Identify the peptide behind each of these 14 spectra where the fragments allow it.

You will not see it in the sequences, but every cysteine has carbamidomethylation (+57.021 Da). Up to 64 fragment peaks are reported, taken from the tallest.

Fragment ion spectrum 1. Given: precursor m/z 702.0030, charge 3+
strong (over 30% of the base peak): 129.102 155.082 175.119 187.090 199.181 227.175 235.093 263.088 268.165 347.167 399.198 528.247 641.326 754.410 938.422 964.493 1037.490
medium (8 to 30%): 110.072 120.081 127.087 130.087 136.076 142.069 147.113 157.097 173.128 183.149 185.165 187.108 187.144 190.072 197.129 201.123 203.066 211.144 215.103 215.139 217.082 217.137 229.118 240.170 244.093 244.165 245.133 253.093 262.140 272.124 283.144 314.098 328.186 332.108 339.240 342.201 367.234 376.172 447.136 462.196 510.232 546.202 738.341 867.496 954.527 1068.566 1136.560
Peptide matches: {"MMLIDSDTENSIIIEHDK": "high, 99%"}
Chemical formula: C88H146N22O33S2
Precursor error: +0.4 ppm
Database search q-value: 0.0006
Neutral mass: 2102.987 Da
Residues whose order the peaks leave open: I4-E9
Peak labels: b2 (263.088); a2 (235.093); y6 (754.410); y3 (399.198); y5 (641.326); y1-H2O (129.102); y4 (528.247); b3 (376.172); immonium H (110.072); y2 (262.140); y9 (1068.566); y1 (147.113); y4-H2O (510.232); y8 (954.527); y7 (867.496); y1-NH3 (130.087); int. LID (342.201)

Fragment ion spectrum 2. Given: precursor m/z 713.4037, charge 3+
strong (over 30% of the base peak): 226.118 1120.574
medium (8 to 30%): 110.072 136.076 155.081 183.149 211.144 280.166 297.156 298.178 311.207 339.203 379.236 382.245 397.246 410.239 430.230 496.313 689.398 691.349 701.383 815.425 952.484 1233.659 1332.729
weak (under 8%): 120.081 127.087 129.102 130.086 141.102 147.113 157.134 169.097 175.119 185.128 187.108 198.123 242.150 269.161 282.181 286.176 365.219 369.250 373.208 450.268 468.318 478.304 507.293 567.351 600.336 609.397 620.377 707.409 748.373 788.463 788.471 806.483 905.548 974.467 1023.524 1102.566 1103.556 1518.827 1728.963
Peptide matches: unknown
Neutral mass: 2137.189 Da

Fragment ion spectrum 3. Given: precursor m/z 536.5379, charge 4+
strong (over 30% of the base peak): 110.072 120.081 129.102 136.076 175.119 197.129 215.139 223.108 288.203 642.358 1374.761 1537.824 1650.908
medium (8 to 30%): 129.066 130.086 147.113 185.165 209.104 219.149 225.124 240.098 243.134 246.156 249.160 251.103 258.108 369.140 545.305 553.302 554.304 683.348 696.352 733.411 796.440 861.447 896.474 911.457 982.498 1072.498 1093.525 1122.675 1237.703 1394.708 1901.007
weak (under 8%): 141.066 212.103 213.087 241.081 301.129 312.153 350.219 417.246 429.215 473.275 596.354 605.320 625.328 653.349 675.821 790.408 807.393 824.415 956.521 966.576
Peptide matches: {"ELSYIYHDRPVKPGAELR": "high, 99%"}
Chemical formula: C97H151N27O28
Precursor error: +0.1 ppm
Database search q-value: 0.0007
Neutral mass: 2142.122 Da
Residues whose order the peaks leave open: E1-L2, S3-Y4, P10-K12, G14-A15
Peak labels: y13 (1537.824); y6 (642.358); a2 (215.139); immonium Y (136.076); y12 (1374.761); int. SY-CO (223.108); immonium H (110.072); y14 (1650.908); y2 (288.203); int. PV (197.129); y1 (175.119); int. SY (251.103); y10 (1122.675); y5 (545.305); b2 (243.134); y11 (1237.703); int. GAE-H2O (240.098); int. GA (129.066); y16 (1901.007); int. GAE (258.108); b2-H2O (225.124); int. YH (301.129); y3 (417.246); y9 (966.576); b3-H2O (312.153); y6-NH3 (625.328)

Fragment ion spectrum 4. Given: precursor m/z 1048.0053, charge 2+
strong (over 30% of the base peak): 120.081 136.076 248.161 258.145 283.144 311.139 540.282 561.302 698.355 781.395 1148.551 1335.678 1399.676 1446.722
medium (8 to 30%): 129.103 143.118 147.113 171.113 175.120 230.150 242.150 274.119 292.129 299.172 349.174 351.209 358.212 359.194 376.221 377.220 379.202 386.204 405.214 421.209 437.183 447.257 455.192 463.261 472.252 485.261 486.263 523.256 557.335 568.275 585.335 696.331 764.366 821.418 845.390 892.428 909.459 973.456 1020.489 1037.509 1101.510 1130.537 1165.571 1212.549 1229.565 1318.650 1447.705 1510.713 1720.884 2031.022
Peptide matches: {"YFSGLQGLQQQM(ox)HNAQTK": "high, 99%"}
Chemical formula: C90H139N27O29S
Precursor error: +0.4 ppm
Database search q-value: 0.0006
Neutral mass: 2093.996 Da
Residues whose order the peaks leave open: Y1-F2, S3-G4, G7-L8
Peak labels: immonium Y (136.076); a2 (283.144); y12-CH4SO (1335.678); y6 (698.355); b2 (311.139); y12 (1399.676); y5 (561.302); a5 (540.282); int. SGL (258.145); immonium F (120.081); y2 (248.161); y7-CH4SO (781.395); y4 (447.257); y3-NH3 (359.194); y13-NH3 (1510.713); int. GLQ (299.172); int. FSG (292.129); y10-NH3 (1212.549); y1-H2O (129.103); b4-H2O (437.183); int. SGLQ (386.204); y8-CH4SO (909.459); int. LQ (242.150); y1 (147.113); b5 (568.275); y3-H2O (358.212); y10-CH4SO (1165.571); int. FSGL (405.214); y2-H2O (230.150); y7 (845.390); y3 (376.221); y10 (1229.565); y16-CH4SO (1720.884); int. FSG-H2O (274.119); y9-CH4SO (1037.509); int. GL (171.113); y9 (1101.510); y8 (973.456); b4 (455.192); int. GL-CO (143.118); y13(2+) (764.366); b6 (696.331)

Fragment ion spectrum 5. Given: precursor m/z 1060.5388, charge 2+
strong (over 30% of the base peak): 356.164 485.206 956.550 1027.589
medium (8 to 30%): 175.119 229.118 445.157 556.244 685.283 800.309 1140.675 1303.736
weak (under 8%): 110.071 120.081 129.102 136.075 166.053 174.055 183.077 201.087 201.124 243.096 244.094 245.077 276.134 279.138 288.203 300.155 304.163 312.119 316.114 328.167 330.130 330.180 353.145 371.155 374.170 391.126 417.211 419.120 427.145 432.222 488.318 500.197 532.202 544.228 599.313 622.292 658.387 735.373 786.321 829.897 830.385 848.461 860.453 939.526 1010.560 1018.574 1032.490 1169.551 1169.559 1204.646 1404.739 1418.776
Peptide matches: {"CLVEAEDYLAPNGTVSLIR": "fairly high, 90%"}
Chemical formula: C92H150N24O31S
Precursor error: +0.5 ppm
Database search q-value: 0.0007
Neutral mass: 2119.063 Da
Residues whose order the peaks leave open: C1-E6, P11-V15, S16-L17
Peak labels: y9 (956.550); y10 (1027.589); int. EAED (445.157); y1 (175.119); y11 (1140.675); int. VE (229.118); y12 (1303.736); int. EAE (330.130); immonium Y (136.075); y13 (1418.776); int. VEA (300.155); int. EA (201.087); y4 (488.318); y2 (288.203); int. EAE-H2O (312.119); int. TV (201.124); y9-NH3 (939.526); int. EA-H2O (183.077); y10-NH3 (1010.560); int. ED (245.077); int. AED (316.114)

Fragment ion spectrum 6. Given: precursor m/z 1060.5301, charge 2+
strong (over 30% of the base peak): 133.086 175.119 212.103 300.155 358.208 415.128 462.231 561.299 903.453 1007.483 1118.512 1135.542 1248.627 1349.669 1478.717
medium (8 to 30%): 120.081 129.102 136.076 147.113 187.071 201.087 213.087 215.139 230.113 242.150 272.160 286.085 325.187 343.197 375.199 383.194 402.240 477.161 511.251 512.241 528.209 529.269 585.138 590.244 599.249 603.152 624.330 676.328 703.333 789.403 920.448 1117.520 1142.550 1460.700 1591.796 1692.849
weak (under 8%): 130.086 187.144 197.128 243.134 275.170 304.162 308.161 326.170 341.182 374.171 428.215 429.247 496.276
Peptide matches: {"DAIQTIETIQSMIDVSAER": "high, 99%"}
Chemical formula: C88H150N24O34S
Precursor error: -0.5 ppm
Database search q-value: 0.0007
Neutral mass: 2119.046 Da
Residues whose order the peaks leave open: D1-A2, M12-I13
Peak labels: y13 (1478.717); y12 (1349.669); y10 (1135.542); y5 (561.299); y9 (1007.483); y4 (462.231); y1 (175.119); y11 (1248.627); int. QT-H2O (212.103); b3 (300.155); y10-NH3 (1118.512); b5-H2O (511.251); y6 (676.328); int. IQT-H2O (325.187); int. IQ (242.150); y14 (1591.796); b6-H2O (624.330); y15 (1692.849); int. AE (201.087); b2 (187.071); y8 (920.448); int. IQT (343.197); y13-H2O (1460.700); int. QT (230.113); y3 (375.199); int. TI (215.139); a3 (272.160); int. IE (243.134); b4 (428.215); int. TI-H2O (197.128); int. TI-CO (187.144); y2 (304.162)

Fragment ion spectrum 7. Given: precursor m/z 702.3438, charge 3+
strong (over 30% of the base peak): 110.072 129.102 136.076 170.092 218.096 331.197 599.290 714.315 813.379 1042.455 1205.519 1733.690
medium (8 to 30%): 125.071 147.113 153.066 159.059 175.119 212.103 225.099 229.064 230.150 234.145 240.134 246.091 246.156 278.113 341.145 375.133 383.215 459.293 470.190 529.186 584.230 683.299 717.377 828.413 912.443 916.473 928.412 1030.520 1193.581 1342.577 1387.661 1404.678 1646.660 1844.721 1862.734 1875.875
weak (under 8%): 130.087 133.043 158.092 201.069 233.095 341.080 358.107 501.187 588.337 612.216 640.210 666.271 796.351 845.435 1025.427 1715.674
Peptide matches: {"KTPNEENVYNAQEEKPSK": "high, 99%"}
Chemical formula: C89H141N25O34
Precursor error: +1.1 ppm
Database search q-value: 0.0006
Neutral mass: 2104.010 Da
Residues whose order the peaks leave open: K1-T2, P3-N7
Peak labels: y1-H2O (129.102); immonium Y (136.076); y3 (331.197); b7 (813.379); b8 (912.443); y9 (1030.520); y10 (1193.581); y1 (147.113); y6 (717.377); int. PNEENV (683.299); y4 (459.293); y8 (916.473); int. PNE (341.145); b2 (230.150); y7-NH3 (828.413); int. PNEEN (584.230); int. PNEE (470.190); y2 (234.145); y16 (1875.875); y1-NH3 (130.087); b7-NH3 (796.351); y7 (845.435); y5 (588.337)

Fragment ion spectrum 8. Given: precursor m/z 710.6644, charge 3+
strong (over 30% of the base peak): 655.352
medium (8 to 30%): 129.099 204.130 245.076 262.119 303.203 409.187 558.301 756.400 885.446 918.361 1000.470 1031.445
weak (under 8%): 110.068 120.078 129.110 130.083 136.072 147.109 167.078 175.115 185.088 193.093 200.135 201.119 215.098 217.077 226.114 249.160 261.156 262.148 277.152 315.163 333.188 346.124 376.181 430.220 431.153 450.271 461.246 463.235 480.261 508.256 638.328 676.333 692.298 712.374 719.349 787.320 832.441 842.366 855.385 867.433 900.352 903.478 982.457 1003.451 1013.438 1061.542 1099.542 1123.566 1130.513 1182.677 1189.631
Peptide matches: {"AKDEGGGGDMLVDETPPQASR": "high, 99%"}
Chemical formula: C86H140N26O35S
Precursor error: +0.9 ppm
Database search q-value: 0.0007
Neutral mass: 2128.971 Da
Residues whose order the peaks leave open: A1-D3, E4-D9, S20-R21
Peak labels: y6 (655.352); y5 (558.301); y9 (1000.470); y7 (756.400); b10 (918.361); b11 (1031.445); y8 (885.446); int. DE (245.076); b9 (787.320); y10 (1099.542); a11 (1003.451); y6-NH3 (638.328); y8-H2O (867.433); y2 (262.148); y9-H2O (982.457); int. DE-CO (217.077); int. DET (346.124); b12 (1130.513); b10-H2O (900.352); int. VD (215.098); y3 (333.188); int. PQ (226.114); y4 (461.246); b11-H2O (1013.438); b3 (315.163)

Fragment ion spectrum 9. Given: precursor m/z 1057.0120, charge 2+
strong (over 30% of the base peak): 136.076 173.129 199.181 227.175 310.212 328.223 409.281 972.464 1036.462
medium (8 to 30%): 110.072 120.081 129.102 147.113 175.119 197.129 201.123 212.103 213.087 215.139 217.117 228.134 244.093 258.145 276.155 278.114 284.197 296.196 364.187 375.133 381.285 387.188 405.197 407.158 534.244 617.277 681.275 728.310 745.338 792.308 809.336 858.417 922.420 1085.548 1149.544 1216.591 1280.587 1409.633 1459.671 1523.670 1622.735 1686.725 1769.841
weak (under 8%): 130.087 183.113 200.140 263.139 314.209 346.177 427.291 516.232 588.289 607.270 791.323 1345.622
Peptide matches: {"LITVYNEMLNLQM(ox)EEEK": "high, 99%"}
Chemical formula: C91H149N21O32S2
Precursor error: -1.2 ppm
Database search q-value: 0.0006
Neutral mass: 2112.009 Da
Residues whose order the peaks leave open: none
Peak labels: b3-H2O (310.212); a2 (199.181); b2 (227.175); b3 (328.223); immonium Y (136.076); int. TV-CO (173.129); b4-H2O (409.281); y8 (1036.462); y8-CH4SO (972.464); y5 (681.275); int. TV (201.123); y9-CH4SO (1085.548); y13-CH4SO (1622.735); y5-CH4SO (617.277); y9 (1149.544); y6 (809.336); y7 (922.420); y10-CH4SO (1216.591); int. LN (228.134); y12-CH4SO (1459.671); y1-H2O (129.102); y6-CH4SO (745.338); y10 (1280.587); y2 (276.155); y7-CH4SO (858.417); int. YN (278.114); int. YNE (407.158); y1 (147.113); y12 (1523.670); int. ITV-H2O (296.196); y3-H2O (387.188); y4 (534.244); int. TVY (364.187); int. IT-H2O (197.129); int. NE (244.093); y13 (1686.725); y2-H2O (258.145); y11 (1409.633); int. IT (215.139); int. NEM (375.133); y6-NH3 (792.308); y3 (405.197); int. TV-H2O (183.113); b4 (427.291); int. VY (263.139); y4-H2O (516.232); y1-NH3 (130.087); int. LN-CO (200.140); y11-CH4SO (1345.622); int. ITV (314.209); y6-H2O (791.323); int. TVY-H2O (346.177)

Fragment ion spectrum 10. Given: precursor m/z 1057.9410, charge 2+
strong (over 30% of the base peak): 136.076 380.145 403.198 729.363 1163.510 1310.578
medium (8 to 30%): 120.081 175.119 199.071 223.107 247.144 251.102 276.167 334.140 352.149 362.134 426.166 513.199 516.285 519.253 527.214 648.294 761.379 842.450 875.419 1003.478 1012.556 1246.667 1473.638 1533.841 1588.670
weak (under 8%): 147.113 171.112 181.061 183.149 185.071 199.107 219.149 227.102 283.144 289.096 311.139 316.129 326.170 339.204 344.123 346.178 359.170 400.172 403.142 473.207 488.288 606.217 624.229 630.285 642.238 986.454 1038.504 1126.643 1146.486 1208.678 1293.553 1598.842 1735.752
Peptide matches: {"(ac)-SSYFDYFCQNIENETR": "high, 99%"}
Chemical formula: C92H127N23O33S
Precursor error: -0.6 ppm
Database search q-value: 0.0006
Neutral mass: 2113.867 Da
Residues whose order the peaks leave open: S1-Y3, N13-E14
Peak labels: immonium Y (136.076); y9 (1163.510); b3 (380.145); y10 (1310.578); b3-H2O (362.134); y2 (276.167); y5 (648.294); y4 (519.253); int. YFD (426.166); y7 (875.419); y1 (175.119); y12 (1588.670); a3 (352.149); y11 (1473.638); immonium F (120.081); int. SY-CO (223.107); y8 (1003.478); int. SYFD (513.199); b4 (527.214); int. SY (251.102); y6 (761.379); b2-H2O (199.071); b5 (642.238); b5-H2O (624.229); y13 (1735.752); y9-NH3 (1146.486); int. YF-CO (283.144); y8-NH3 (986.454); y10-NH3 (1293.553); int. CQN (403.142); int. YF (311.139); int. CQ (289.096); y5-H2O (630.285)

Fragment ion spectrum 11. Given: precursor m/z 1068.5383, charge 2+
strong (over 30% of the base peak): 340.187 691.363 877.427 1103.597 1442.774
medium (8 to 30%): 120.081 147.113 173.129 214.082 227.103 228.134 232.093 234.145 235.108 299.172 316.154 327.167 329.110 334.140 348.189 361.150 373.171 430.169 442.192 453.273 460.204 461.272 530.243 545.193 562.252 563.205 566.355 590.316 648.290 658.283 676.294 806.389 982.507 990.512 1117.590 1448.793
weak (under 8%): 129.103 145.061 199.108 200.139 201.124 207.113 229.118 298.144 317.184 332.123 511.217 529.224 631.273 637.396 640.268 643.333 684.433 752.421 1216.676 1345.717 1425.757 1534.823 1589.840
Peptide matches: {"SGSIDSFPEILIADTELNSK": "high, 99%"}
Chemical formula: C93H150N22O35
Precursor error: -0.6 ppm
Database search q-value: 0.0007
Neutral mass: 2135.062 Da
Residues whose order the peaks leave open: S1-G2, I4-D5
Peak labels: y13 (1442.774); y8 (877.427); int. PEI (340.187); y10 (1103.597); y6 (691.363); y9 (990.512); int. PEIL (453.273); y3 (348.189); int. PE (227.103); b3 (232.093); y7 (806.389); immonium F (120.081); y4 (461.272); int. SF (235.108); b4-H2O (327.167); b5-H2O (442.192); b3-H2O (214.082); b5 (460.204); int. SID (316.154); b7-H2O (676.294); int. SI-CO (173.129); int. GSID (373.171); int. PEILI (566.355); y2 (234.145); y5 (590.316); y1 (147.113); int. LN (228.134); int. SID-H2O (298.144); int. SI (201.124); int. ID (229.118); y1-H2O (129.103); y14 (1589.840); y11 (1216.676); b2 (145.061); int. PE-CO (199.108); int. SF-CO (207.113); y12 (1345.717); b6-H2O (529.224); int. LN-CO (200.139); y13-NH3 (1425.757); int. PEILIA (637.396)

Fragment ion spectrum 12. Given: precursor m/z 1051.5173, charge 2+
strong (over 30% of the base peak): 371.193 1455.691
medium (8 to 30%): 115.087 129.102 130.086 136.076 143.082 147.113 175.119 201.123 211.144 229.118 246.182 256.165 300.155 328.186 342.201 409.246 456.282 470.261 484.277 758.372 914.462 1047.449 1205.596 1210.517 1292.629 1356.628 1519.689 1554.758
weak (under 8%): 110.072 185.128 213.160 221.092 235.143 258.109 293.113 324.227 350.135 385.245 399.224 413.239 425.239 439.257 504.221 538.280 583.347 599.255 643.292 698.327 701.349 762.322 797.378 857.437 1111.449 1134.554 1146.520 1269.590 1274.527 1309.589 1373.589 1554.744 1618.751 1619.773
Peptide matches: {"AAIDIVYSAM(ox)HGVGYEYVK": "high, 99%"}
Chemical formula: C96H144N22O29S
Precursor error: +0.5 ppm
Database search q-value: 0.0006
Neutral mass: 2101.020 Da
Residues whose order the peaks leave open: A9-H11, Y15-E16
Peak labels: b4 (371.193); y13-CH4SO (1455.691); y8 (914.462); int. AID (300.155); b2 (143.082); int. ID (229.118); y12-CH4SO (1292.629); b5 (484.277); y1 (147.113); a5 (456.282); immonium Y (136.076); y6 (758.372); y14-CH4SO (1554.758); b3 (256.165); y13 (1519.689); y1-H2O (129.102); y2 (246.182); y1-NH3 (130.086); int. IDI (342.201); y3 (409.246); y12 (1356.628); a2 (115.087); y11-CH4SO (1205.596); int. DIV (328.186); int. ID-CO (201.123); b6 (583.347); y10-CH4SO (1134.554); immonium H (110.072); y5 (701.349); y7 (857.437); int. AIDI (413.239); int. GYE (350.135); y14 13C (1619.773); int. YE (293.113); int. AI (185.128); y14 (1618.751); y11 (1269.590); int. IV (213.160); int. GY (221.092)

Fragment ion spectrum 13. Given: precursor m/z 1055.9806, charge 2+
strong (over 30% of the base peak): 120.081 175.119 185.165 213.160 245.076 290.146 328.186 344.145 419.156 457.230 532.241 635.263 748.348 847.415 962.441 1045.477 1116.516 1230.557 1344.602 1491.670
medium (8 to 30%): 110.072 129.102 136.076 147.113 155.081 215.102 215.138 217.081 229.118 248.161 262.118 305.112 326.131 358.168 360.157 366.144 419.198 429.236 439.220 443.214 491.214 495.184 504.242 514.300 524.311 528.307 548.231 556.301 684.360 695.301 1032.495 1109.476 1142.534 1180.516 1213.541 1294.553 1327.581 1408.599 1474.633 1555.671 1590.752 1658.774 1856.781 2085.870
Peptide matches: {"LVDEVFNNAM(ox)DVLSEEDR": "high, 99%"}
Chemical formula: C88H139N23O35S
Precursor error: -2.8 ppm
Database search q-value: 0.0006
Neutral mass: 2109.947 Da
Residues whose order the peaks leave open: L1-V2
Peak labels: int. VDE (344.145); y13-CH4SO (1491.670); y6 (748.348); y5 (635.263); int. DE (245.076); y1 (175.119); b4 (457.230); a2 (185.165); y12-CH4SO (1344.602); y7 (847.415); b3 (328.186); immonium F (120.081); b2 (213.160); y10-CH4SO (1116.516); y8 (962.441); y11-CH4SO (1230.557); y9-CH4SO (1045.477); y2 (290.146); y12 (1408.599); y13 (1555.671); y9 (1109.476); y11 (1294.553); y4 (548.231); a4 (429.236); y10 (1180.516); int. VDEV (443.214); int. VDE-H2O (326.131); int. FN (262.118); int. VD (215.102); a5 (528.307); y14-CH4SO (1590.752); b5 (556.301); int. EV (229.118); int. SE (217.081); int. DEVF (491.214); b4-H2O (439.220)

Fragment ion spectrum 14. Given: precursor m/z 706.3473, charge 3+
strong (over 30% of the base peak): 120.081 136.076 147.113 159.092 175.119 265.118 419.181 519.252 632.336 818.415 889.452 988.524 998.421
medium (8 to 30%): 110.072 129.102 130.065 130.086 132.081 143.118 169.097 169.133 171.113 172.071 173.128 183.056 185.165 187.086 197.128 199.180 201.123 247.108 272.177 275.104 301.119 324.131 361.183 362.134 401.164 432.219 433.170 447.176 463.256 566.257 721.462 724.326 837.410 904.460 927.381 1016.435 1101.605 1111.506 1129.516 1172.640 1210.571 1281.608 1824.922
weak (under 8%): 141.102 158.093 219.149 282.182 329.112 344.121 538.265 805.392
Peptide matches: {"EYSALEDHAIVAWLSAGER": "high, 99%"}
Chemical formula: C94H141N25O31
Precursor error: -1.2 ppm
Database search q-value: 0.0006
Neutral mass: 2116.020 Da
Residues whose order the peaks leave open: E1-Y2, S3-H8, G17-E18
Peak labels: y5 (519.252); immonium W (159.092); a2 (265.118); y6 (632.336); y7 (818.415); y8 (889.452); immonium Y (136.076); y9 (988.524); y1 (175.119); b9-H2O (998.421); y10 (1101.605); y11 (1172.640); immonium H (110.072); int. LS-CO (173.128); y4 (432.219); b11-H2O (1210.571); b8-H2O (927.381); int. LS (201.123); y3 (361.183); b10-H2O (1111.506); b12-H2O (1281.608); b2-H2O (275.104); y17-NH3(2+) (904.460); b10 (1129.516); b3-H2O (362.134); int. VA-CO (143.118); int. VA (171.113); y17 (1824.922); b9 (1016.435); b4-H2O (433.170); int. DHA (324.131); y1-NH3 (158.093)

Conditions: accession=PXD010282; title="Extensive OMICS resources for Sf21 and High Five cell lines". Species listed for the study: Spodoptera frugiperda and Trichoplusia ni. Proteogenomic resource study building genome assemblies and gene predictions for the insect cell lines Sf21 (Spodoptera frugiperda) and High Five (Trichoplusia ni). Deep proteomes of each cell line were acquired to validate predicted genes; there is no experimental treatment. The proteins were cleaved with trypsin. Note that fragments of known charge are reported as if singly charged.